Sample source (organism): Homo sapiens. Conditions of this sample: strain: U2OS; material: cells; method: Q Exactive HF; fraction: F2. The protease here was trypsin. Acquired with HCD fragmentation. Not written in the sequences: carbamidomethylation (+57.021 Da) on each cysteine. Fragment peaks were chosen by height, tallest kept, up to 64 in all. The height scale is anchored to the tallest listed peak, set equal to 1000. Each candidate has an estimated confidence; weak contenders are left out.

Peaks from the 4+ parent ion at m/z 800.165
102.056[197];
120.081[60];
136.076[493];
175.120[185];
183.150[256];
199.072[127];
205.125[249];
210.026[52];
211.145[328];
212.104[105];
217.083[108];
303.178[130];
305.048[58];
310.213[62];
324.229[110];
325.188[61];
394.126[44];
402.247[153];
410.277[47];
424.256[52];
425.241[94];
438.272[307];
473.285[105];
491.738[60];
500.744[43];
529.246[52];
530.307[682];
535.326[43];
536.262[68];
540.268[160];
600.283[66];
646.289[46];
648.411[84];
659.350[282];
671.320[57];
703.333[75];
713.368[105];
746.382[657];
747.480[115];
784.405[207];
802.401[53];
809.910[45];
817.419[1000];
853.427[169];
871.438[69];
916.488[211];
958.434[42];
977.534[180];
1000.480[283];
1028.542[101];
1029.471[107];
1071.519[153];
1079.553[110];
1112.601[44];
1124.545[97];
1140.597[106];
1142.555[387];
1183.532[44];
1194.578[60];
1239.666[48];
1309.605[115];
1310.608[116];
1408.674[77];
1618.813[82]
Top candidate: LPGCTLAASEAAPLLNPLVDDYVASEGAVQR [high]
Calculated mass: 3196.6074 Da; Backbone bonds with an ion: 22 of 30
Labelled peaks: 102.056 is immonium E | 136.076 is immonium Y | 175.120 is y1 | 183.150 is a2 | 199.072 is int SE-H2O | 211.145 is b2 | 212.104 is int NP | 217.083 is int SE | 303.178 is y2 | 310.213 is int PLV | 324.229 is int PLL | 325.188 is int LNP | 394.126 is int DDY | 402.247 is y3 | 424.256 is int NPLV | 425.241 is int PLVD | 438.272 is int PLLN | 473.285 is y4 | 529.246 is b5 | 530.307 is y5 | 535.326 is int PLLNP | 540.268 is int PLVDD | 600.283 is int PGCTLA | 648.411 is int PLLNPL | 659.350 is y6 | 703.333 is int PLVDDY | 713.368 is b7 | 746.382 is y7 | 784.405 is b8 | 809.910 is y15++ | 817.419 is y8 | 853.427 is b9-H2O | 871.438 is b9 | 916.488 is y9 | 1000.480 is b10 | 1028.542 is y19++ | 1071.519 is b11 | 1079.553 is y10 | 1124.545 is b12-H2O | 1142.555 is b12 | 1194.578 is y11 | 1309.605 is y12 | 1310.608 is y12 iso1 | 1408.674 is y13 | 1618.813 is y15